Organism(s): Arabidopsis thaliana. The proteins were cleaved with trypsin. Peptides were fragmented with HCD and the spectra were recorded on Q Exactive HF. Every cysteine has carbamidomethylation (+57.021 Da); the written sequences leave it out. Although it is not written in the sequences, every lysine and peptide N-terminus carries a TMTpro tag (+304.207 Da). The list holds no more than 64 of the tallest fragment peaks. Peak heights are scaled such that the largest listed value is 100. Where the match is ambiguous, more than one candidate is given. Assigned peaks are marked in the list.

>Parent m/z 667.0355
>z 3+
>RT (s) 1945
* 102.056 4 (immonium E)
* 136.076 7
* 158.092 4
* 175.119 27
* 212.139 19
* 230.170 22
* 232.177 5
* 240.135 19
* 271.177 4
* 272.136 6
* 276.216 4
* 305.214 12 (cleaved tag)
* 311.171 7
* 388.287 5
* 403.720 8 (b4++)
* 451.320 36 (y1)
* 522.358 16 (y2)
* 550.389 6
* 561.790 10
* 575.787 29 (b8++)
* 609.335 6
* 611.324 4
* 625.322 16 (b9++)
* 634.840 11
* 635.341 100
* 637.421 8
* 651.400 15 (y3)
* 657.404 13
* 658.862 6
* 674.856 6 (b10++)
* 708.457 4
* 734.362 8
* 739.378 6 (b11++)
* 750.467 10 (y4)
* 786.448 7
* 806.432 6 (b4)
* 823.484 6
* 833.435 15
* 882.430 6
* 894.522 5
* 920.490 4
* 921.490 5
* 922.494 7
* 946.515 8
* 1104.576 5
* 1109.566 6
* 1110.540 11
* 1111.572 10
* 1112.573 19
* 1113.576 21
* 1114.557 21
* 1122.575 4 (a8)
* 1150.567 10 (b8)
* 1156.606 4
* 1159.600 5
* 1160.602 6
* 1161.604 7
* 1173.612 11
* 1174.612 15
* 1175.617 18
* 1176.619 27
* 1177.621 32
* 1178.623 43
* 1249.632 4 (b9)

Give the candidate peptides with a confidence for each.
1) RTQ[Deamidated]DGGTEVVEAK	0.95

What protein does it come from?
Malate dehydrogenase 1, mitochondrial (At1g53240, Q9ZP06), residues 234 to 246 (shared; other genes: 7).